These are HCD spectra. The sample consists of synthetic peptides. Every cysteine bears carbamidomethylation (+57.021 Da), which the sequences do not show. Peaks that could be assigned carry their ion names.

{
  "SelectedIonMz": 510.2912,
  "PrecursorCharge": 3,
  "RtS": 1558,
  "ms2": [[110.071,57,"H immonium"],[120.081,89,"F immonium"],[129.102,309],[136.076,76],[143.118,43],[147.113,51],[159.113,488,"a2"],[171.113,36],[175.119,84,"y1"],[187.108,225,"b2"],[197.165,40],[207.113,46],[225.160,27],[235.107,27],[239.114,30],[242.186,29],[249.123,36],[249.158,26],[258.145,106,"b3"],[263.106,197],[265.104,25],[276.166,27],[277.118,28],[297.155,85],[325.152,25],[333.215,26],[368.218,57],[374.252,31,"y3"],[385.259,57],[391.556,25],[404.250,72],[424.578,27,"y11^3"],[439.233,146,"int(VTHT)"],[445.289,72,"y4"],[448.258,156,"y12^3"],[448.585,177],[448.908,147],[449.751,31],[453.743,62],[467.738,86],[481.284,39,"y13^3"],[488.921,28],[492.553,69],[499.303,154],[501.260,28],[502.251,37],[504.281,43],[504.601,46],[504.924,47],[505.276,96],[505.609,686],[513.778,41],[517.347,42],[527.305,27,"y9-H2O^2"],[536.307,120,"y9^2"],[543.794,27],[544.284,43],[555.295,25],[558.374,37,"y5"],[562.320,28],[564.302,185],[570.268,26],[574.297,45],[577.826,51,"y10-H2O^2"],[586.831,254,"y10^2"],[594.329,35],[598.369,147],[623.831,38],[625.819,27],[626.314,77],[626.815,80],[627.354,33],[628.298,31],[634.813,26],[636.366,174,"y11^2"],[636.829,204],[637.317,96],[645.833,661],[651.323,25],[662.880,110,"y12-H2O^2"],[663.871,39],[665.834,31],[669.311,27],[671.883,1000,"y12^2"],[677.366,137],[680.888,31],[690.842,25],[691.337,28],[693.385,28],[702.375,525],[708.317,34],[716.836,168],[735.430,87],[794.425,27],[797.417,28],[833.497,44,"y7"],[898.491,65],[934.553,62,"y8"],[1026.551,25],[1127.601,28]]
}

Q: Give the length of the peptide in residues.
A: The peptide has 14 residues.

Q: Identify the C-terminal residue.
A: R = arginine.

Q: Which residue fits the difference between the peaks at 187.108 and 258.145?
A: Difference 71.037, in line with alanine (A) (residue mass 71.037).

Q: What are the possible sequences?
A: SVAVTHTFQIAKAR (high)